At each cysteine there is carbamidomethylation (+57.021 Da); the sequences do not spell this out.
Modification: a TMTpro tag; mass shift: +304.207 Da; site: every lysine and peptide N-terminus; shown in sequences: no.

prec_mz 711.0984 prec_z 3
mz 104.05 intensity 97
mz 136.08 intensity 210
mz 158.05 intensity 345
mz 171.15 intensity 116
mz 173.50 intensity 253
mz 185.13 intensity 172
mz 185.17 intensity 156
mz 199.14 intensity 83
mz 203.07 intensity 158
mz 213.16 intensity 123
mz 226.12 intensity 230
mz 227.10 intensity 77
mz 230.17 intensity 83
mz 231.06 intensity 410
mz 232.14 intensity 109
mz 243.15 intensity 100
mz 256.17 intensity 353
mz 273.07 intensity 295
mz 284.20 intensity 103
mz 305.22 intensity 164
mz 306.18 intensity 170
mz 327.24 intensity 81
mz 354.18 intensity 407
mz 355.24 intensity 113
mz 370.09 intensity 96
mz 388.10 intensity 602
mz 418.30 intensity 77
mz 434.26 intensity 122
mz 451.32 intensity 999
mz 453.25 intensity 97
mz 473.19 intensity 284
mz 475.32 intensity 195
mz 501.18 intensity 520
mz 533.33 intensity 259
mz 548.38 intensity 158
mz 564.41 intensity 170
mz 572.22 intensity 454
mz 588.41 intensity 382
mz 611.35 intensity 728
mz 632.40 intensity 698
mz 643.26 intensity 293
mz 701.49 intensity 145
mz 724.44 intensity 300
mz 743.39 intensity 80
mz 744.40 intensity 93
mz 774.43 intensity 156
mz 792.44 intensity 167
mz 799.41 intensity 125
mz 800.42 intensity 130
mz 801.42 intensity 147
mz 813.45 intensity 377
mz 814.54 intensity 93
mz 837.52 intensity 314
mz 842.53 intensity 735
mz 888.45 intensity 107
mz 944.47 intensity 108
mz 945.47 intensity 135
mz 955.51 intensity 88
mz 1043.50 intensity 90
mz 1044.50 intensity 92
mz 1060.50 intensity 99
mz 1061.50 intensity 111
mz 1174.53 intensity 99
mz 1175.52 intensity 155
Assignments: 305.22 tag ion; 354.18 int PQQ; 434.26 b1; 451.32 y1; 453.25 int PQQV; 533.33 b2; 564.41 y2; 632.40 b3; 724.44 y3; 814.54 a5; 837.52 y4; 842.53 b5
Peptide: EVVPLPQQVLCLK
Estimated confidence: almost certain
Mods: only the fixed ones
Molecular formula: C85[13C]14H169N19[15N]4O25S
Precursor mass error: +0.1 ppm
Explained intensity: 30%
Bond coverage: 8 of 12
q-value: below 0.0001
Species: Mus musculus
Observed mass: 2130.273 Da
Order taken from the database: P4-L5, P6-V9

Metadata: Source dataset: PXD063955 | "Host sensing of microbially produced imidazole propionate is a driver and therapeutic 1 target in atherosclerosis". The sample was sourced from Mus musculus. The study tests whether the microbial metabolite imidazole propionate (ImP) drives atherosclerosis through the imidazoline-1 receptor in myeloid cells. Mouse bone marrow-derived macrophages and embryonic fibroblasts were treated in vitro with or without ImP (10 µM), with or without the receptor antagonist AGN192403, for 3 h, then analysed by proteomics and phosphoproteomics. The proteins had been digested by trypsin. Setup: Orbitrap Fusion, HCD.